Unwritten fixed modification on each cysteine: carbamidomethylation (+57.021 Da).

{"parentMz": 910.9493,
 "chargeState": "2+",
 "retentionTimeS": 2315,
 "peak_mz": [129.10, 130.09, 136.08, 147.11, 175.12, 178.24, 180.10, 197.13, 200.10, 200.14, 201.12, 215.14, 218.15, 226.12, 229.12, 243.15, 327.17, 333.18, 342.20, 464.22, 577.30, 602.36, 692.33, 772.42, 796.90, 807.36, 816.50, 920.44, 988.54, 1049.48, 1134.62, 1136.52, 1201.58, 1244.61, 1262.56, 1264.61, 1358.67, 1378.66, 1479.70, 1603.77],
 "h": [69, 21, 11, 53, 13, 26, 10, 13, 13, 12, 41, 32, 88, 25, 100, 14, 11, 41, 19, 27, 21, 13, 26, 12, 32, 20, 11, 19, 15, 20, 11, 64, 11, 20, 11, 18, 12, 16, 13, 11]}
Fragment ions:
129.10,y1-H2O
130.09,y1-NH3
147.11,y1
197.13,int LT-H2O
200.14,y2-H2O
201.12,a2
215.14,int LT
218.15,y2
229.12,b2
243.15,int NK
333.18,y3
342.20,b3
464.22,y4
577.30,y5
692.33,y6
772.42,b7
796.90,y14++
807.36,y7
920.44,y8
1049.48,y9
1136.52,y10
1244.61,b11
1264.61,y11
1378.66,y12
1479.70,y13
Proposed peptide: VELTNKSELDDLMDAK (confidence 99%)
Chemical formula: C76H129N19O30S; Mass error: -1.8 ppm; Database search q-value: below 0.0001; Protein: Glycine cleavage system H protein (gcvH, A0A0H5B6Z5); Location: 103-118; Taxon: Prevotella intermedia; Precursor neutral mass: 1819.884 Da; Order taken from the database: V1-E2

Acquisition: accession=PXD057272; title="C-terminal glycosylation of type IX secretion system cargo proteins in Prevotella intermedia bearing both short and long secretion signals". The sample is from Prevotella intermedia ATCC 25611 = DSM 20706. The sample: strain: ATCC 25611; medium: brain-heart infusion and tryptic soy broth with hemin, vitamin K and cysteine; time: 24 h growth. Proteolysis: trypsin. Recorded on Orbitrap Fusion Lumos.